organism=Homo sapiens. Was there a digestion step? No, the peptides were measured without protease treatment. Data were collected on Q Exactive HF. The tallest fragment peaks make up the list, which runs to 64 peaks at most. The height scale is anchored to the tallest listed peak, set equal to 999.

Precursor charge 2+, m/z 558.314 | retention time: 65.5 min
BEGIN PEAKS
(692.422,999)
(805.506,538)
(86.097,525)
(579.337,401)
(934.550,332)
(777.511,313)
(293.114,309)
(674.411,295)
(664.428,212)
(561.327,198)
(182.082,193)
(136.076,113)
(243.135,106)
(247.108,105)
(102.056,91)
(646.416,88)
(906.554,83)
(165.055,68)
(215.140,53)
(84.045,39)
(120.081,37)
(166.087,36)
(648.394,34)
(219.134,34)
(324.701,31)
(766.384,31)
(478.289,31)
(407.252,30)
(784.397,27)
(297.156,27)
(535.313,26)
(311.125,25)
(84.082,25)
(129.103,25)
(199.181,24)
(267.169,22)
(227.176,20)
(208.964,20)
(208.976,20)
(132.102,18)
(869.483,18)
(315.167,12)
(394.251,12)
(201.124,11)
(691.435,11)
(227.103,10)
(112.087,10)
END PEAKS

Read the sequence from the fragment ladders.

The 2+ precursor at m/z 558.314 corresponds to a neutral mass of 1114.613 Da.

b ions: N-terminus first, starting mass one proton (1.007):
b? 407.252: +406.245 = a stretch that the mass alone does not identify
b? 478.289: +71.037 = A
b? 579.337: +101.048 = T
b? 692.422: +113.085 = L/I
b? 805.506: +113.084 = L/I
b? 934.550: +129.044 = E
Taking water and the last b ion from MH+ leaves 163.06 = Y

These singly charged ions give only part of the sequence: (406.245 Da)ATLLEY. Mass does not tell L from I, so L stands for either.

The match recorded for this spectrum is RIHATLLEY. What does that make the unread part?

- RIH: calculated 406.244, observed 406.245
Peptide mass: 1114.613 Da (calculated).

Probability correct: 99%
Peak annotations:
| m/z | ion |
|---|---|
| 84.045 | Imm-E-H2O |
| 86.097 | Imm-L/I |
| 102.056 | Imm-E |
| 112.087 | Imm-R-NH3 |
| 136.076 | Imm-Y |
| 182.082 | y1 |
| 199.181 | internal LL-CO |
| 215.140 | internal TL |
| 227.176 | internal LL |
| 243.135 | internal LE |
| 293.114 | y2-H2O |
| 311.125 | y2 |
| 394.251 | b7-H2O²⁺ |
| 407.252 | b3 |
| 478.289 | b4 |
| 561.327 | b5-H2O |
| 579.337 | b5 |
| 664.428 | a6 |
| 674.411 | b6-H2O |
| 692.422 | b6 |
| 777.511 | a7 |
| 805.506 | b7 |
| 906.554 | a8 |
| 934.550 | b8 |